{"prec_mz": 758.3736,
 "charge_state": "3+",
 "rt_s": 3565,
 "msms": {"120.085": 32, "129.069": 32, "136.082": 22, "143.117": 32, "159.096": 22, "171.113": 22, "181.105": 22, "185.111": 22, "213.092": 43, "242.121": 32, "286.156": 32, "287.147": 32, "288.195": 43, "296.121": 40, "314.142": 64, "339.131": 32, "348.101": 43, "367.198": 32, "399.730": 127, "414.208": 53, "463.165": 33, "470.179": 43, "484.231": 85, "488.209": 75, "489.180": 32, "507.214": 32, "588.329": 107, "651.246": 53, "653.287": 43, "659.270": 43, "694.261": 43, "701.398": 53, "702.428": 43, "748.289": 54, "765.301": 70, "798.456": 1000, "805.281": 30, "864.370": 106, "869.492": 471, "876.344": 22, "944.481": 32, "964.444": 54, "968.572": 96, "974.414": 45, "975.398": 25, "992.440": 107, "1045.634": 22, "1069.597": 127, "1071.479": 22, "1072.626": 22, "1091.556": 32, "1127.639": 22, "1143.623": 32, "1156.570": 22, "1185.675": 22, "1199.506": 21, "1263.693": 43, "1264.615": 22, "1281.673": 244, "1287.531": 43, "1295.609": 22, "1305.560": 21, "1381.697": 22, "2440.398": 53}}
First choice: AVDDSYNVQPDTVAPIWNLR, confident
Calculated mass: 2272.1124 Da; Bond coverage: 13 of 19; Precursor neutral mass: 2272.099 Da
Identified fragments:
* 143.117 = a2
* 171.113 = b2
* 286.156 = y4-NH3 2+
* 288.195 = y2
* 399.730 = y6 2+
* 414.208 = internal IWN
* 470.179 = b5-H2O
* 484.231 = internal PDTVA
* 488.209 = b5
* 588.329 = y4
* 651.246 = b6
* 701.398 = y5
* 748.289 = b7-NH3
* 765.301 = b7
* 798.456 = y6
* 864.370 = b8
* 869.492 = y7
* 964.444 = a9
* 968.572 = y8
* 974.414 = b9-H2O
* 975.398 = b9-NH3
* 992.440 = b9
* 1069.597 = y9
* 1071.479 = b10-H2O
* 1263.693 = y11-H2O
* 1264.615 = y11-NH3
* 1281.673 = y11
* 1287.531 = b12-H2O
* 1305.560 = b12

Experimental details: The peptides result from digestion with trypsin.